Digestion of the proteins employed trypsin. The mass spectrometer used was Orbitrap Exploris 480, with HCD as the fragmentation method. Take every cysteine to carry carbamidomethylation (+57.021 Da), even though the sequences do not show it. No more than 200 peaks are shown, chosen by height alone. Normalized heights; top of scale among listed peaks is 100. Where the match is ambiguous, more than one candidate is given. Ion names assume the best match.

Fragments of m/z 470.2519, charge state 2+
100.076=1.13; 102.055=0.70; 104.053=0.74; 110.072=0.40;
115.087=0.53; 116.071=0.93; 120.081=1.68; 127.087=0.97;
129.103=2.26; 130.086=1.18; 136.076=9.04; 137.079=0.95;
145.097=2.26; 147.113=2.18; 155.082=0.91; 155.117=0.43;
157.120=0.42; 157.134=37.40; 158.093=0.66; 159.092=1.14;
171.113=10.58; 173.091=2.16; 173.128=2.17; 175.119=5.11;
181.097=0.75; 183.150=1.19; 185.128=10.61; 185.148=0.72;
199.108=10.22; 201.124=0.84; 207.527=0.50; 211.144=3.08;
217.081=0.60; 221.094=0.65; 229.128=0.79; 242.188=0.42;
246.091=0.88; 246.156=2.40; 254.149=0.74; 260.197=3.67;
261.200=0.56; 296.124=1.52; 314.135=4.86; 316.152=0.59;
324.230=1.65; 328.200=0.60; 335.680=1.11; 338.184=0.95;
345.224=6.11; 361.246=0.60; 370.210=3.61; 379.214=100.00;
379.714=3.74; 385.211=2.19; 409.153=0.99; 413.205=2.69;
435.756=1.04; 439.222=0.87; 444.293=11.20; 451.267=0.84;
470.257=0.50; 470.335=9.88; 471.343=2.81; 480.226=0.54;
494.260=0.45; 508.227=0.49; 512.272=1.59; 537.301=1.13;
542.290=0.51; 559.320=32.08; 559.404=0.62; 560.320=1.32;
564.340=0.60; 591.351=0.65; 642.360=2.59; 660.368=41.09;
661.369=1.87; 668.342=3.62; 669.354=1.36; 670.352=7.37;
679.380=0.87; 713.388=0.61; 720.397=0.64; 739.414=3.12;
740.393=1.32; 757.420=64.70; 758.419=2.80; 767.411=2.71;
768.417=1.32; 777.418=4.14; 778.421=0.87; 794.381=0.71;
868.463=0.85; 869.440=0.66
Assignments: 104.053 immonium M, 129.103 y1-H2O, 130.086 y1-NH3, 136.076 immonium Y, 137.079 immonium Y+i, 145.097 a2, 147.113 y1, 155.082 b2-H2O, 173.091 b2, 242.188 y2-H2O, 254.149 b3-H2O, 260.197 y2, 261.200 y2+i, 537.301 y4, 668.342 y5, 767.411 y6, 768.417 y6+i, 868.463 y7
Assignment: ATVMNYIK
Probability: 0.90
Not ruled out: none
Mass error: -0.3 ppm
Matched intensity: 8%
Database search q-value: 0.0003